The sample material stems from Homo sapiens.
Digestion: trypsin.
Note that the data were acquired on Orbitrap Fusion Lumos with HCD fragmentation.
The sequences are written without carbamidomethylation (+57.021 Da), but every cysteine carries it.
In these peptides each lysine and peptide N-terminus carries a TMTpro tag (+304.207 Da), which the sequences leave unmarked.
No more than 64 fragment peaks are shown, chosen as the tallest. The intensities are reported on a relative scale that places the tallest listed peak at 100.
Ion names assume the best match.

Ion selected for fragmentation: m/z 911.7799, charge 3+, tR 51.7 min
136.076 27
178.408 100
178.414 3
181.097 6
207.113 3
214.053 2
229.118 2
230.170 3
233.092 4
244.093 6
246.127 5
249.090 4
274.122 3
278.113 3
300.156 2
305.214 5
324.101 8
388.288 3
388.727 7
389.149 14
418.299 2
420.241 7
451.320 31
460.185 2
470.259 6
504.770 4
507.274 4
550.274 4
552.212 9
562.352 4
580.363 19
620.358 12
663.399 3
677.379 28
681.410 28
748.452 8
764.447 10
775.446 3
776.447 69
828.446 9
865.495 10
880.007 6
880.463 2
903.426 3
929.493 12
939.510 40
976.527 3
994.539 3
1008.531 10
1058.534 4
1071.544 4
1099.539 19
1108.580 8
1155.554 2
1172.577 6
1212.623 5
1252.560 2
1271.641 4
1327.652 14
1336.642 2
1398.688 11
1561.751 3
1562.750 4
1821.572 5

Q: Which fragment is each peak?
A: y1 +K 451.320 | y2 +E 580.363 | y3 +T 681.410 | y4 +M(ox) 828.446 | y5 +T 929.493 | y6 +E 1058.534 | y7 +N 1172.577 | b1 +D 420.241 | b2 +S 507.274 | b3 +L 620.358 | b4 +G 677.379 | b5 +V 776.447 | b6 +Y 939.510 | b7 +C 1099.539 | b8 +I 1212.623 | b9 +D 1327.652 | b10 +A 1398.688 | b11 +Y 1561.751 | y2-H2O 562.352 | y3-H2O 663.399 | y4-CH4SO 764.447 | y5-CH4SO 865.495 | y6-CH4SO 994.539 | y7-CH4SO 1108.580 | y7-NH3 1155.554 | y8-CH4SO 1271.641 | a5 748.452 | a7 1071.544 | internal ID 229.118 | internal NE 244.093 | internal CI-CO 246.127 | internal TM(ox) 249.090 | internal CI 274.122 | internal YN 278.113 | internal IDA 300.156 | internal YC 324.101 | internal CID 389.149 | internal CIDA 460.185 | internal YCID 552.212 | imm. Y 136.076 | whole tag 305.214 | b11 isotope 1562.750

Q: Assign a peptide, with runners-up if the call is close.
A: DSLGVYCIDAYNETM(ox)TEK
Estimated confidence: very high